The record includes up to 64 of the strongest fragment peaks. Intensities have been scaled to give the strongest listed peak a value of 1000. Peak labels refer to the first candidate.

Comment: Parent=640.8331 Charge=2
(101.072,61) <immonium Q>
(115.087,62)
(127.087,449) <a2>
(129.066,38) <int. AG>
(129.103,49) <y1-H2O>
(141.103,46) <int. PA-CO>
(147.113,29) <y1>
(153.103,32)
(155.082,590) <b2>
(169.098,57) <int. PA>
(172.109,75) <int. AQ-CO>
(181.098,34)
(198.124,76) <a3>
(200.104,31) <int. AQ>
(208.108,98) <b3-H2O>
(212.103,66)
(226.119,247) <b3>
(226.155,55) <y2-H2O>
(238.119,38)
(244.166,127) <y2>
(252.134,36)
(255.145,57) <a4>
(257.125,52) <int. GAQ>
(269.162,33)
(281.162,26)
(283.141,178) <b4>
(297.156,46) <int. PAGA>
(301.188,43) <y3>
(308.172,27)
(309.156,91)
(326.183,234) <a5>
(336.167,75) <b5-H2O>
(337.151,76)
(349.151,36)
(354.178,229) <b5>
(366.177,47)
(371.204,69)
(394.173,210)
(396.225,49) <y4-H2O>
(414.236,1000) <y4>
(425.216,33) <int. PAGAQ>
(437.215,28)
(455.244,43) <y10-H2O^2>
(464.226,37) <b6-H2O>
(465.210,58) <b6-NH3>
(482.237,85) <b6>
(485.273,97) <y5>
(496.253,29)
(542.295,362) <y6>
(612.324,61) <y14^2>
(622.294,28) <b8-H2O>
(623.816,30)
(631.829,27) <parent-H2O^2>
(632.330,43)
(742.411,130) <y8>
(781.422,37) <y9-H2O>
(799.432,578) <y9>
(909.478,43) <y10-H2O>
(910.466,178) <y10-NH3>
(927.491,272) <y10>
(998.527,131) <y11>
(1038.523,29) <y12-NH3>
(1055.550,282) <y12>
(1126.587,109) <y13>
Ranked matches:
1. GPAGAQGTVGAP[Oxidation]GPK	probable
PTMs: oxidation on P12; Precursor mass error: -0.3 ppm; Share of listed intensity explained: 87%; Bond coverage: 13 of 14; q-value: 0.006; Source protein: Collagen, type I, alpha 1b (COL1A1, A0A671YFV1); Protein positions: 400-414; Measured neutral mass: 1279.652 Da; Stretches of unproven order: T8-V9

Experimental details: Origin (species): Sparus aurata. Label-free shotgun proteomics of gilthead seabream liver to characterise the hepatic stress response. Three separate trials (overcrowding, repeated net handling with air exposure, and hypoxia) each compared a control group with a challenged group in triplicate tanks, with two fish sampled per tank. Proteins were digested with trypsin. These spectra were measured on Q Exactive.